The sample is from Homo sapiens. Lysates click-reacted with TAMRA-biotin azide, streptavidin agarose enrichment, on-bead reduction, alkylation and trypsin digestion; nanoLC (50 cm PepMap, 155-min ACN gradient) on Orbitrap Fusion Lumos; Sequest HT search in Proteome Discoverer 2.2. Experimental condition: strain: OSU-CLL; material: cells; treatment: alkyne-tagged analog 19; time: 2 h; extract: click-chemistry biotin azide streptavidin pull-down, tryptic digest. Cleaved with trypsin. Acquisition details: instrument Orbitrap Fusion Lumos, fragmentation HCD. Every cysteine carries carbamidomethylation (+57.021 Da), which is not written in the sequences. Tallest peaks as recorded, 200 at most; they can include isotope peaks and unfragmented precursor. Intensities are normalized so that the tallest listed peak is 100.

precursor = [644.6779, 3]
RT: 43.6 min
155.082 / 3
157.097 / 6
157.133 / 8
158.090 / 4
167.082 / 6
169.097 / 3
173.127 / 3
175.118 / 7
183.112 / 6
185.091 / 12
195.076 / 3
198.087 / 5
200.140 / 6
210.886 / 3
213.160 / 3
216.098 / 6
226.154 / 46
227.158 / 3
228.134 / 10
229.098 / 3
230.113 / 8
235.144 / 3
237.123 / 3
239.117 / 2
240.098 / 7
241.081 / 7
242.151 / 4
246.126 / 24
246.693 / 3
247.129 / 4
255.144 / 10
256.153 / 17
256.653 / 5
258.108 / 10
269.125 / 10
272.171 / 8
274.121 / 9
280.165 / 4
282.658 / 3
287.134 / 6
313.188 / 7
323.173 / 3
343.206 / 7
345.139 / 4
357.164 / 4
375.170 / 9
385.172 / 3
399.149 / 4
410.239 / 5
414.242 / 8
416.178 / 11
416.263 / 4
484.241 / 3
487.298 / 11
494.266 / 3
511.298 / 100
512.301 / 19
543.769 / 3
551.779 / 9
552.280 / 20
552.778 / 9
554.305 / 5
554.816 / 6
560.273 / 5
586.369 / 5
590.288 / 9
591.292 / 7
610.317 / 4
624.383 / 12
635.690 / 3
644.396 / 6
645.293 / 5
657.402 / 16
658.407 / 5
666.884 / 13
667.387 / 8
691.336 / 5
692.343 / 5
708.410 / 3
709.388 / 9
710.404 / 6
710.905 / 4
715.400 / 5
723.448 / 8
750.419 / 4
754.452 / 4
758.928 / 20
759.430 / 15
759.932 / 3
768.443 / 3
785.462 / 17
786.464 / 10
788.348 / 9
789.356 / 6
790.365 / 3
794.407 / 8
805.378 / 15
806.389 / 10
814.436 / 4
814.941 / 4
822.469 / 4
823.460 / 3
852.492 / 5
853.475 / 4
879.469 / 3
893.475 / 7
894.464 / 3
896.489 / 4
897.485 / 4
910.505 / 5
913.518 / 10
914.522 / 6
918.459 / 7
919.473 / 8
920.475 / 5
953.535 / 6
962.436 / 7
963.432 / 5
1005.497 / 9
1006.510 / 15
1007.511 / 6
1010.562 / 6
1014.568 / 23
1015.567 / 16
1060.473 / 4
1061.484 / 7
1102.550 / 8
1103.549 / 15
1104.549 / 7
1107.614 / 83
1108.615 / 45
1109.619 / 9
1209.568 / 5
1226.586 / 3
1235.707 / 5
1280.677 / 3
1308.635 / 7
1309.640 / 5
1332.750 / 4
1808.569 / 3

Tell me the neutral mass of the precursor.
Mass (neutral) 1931.012 Da, computed as (m/z − 1.00728) × 3.

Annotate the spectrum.
y5 = 511.298 | y11 = 1107.614 | PK internal = 226.154 | y11 iso1 = 1108.615 | y15++ = 758.928 | y5 iso1 = 512.301 | y5++ = 256.153 | y15++ iso1 = 759.430 | y13++ = 666.884 | y6 = 624.383 | PS internal = 185.091 | b4 = 416.178 | y2-NH3 = 255.144 | b3-H2O = 269.125 | QE internal = 258.108 | y11 iso2 = 1109.619 | y4 = 414.242 | y13++ iso1 = 667.387 | y7 = 723.448 | QE-CO internal = 230.113 | y2 = 272.171 | y3 = 343.206 | SPK internal = 313.188 | y1 = 175.118 | QE-H2O internal = 240.098 | b13 = 1308.635 | SQ internal = 216.098 | PS-H2O internal = 167.082 | PS-CO internal = 157.097 | y10 = 1010.562 | y14++ = 710.404 | b3 = 287.134 | y9 = 953.535 | y12 = 1235.707 | y8 = 852.492 | b13 iso1 = 1309.640 | y11++ = 554.305 | y5++ iso1 = 256.653 | b12 = 1209.568 | PSPK internal = 410.239 | SQ-H2O internal = 198.087 | PKPGTE internal = 610.317 | y15-NH3++ = 750.419 | y16-H2O++ = 814.436 | b4-NH3 = 399.149 | y14++ iso1 = 710.905 | y13 = 1332.750 | SQE internal = 345.139 | y1-NH3 = 158.090 | y16-H2O++ iso1 = 814.941 | y16++ = 823.460 | PGTE internal = 385.172 | PK internal iso1 = 227.158 | b18++ = 879.469 | PA internal = 169.097 | PGTEV internal = 484.241 | y15++ iso2 = 759.932 | y5-NH3 = 494.266 | VI internal = 213.160 | PG internal = 155.082

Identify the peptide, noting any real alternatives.
ASQEPSPKPGTEVIPAAPR
Confidence: firm